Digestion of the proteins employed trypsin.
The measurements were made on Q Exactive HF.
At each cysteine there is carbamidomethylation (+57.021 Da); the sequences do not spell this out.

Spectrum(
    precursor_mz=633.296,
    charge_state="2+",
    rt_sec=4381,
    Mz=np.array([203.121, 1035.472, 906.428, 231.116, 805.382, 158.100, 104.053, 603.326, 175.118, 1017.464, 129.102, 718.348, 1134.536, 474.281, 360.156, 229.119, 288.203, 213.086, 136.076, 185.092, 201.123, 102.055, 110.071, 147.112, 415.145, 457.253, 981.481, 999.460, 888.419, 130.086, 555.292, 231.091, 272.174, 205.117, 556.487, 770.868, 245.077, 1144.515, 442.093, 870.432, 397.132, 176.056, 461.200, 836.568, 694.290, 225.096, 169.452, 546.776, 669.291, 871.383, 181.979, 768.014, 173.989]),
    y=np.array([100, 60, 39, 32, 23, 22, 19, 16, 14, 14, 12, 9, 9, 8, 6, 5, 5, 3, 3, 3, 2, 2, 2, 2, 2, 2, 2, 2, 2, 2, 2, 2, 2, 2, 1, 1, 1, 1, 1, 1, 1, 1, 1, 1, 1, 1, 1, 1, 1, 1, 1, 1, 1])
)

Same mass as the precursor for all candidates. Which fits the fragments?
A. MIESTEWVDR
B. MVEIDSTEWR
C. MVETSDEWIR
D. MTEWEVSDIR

C
b and y ions matched to peaks: 4 for A, 6 for B, 12 for C and 3 for D.

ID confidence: 99%
Matched peaks: 102.055: imm. E, 104.053: imm. M, 175.118: y1, 201.123: internal-VE-CO, 203.121: a2, 229.119: internal-VE, 231.116: b2, 245.077: internal-DE, 288.203: y2, 360.156: b3, 457.253: y3-NH3, 461.200: b4, 474.281: y3, 603.326: y4, 718.348: y5, 805.382: y6, 888.419: y7-H2O, 906.428: y7, 1017.464: y8-H2O, 1035.472: y8, 1134.536: y9